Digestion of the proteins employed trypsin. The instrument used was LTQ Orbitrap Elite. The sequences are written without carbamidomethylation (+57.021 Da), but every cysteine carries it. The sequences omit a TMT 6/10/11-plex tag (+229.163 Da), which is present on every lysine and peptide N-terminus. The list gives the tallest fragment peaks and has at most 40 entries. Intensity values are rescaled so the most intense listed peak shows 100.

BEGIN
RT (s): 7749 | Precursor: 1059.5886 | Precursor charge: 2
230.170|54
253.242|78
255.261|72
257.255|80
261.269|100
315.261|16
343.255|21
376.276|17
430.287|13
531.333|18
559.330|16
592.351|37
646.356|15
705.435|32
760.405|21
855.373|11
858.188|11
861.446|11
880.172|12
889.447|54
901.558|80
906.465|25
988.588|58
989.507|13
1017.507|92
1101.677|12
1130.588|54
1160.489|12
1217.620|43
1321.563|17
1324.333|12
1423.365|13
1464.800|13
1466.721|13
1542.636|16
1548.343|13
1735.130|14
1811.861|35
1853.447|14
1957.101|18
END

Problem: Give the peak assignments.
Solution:
y1	376.276
y3	592.351
y4	705.435
y6	901.558
y7	988.588
y8	1101.677
b1	343.255
b2	430.287
b3	559.330
b4	646.356
b5	760.405
b6	889.447
b7	1017.507
b8	1130.588
b9	1217.620
a1	315.261
a3	531.333
a7	989.507
cleaved tag	230.170

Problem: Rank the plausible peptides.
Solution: LSESNEQISPVLSEK, confident

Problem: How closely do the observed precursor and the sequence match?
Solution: The calculated m/z equals 1059.5884; accordingly, the error equals +0.2 ppm.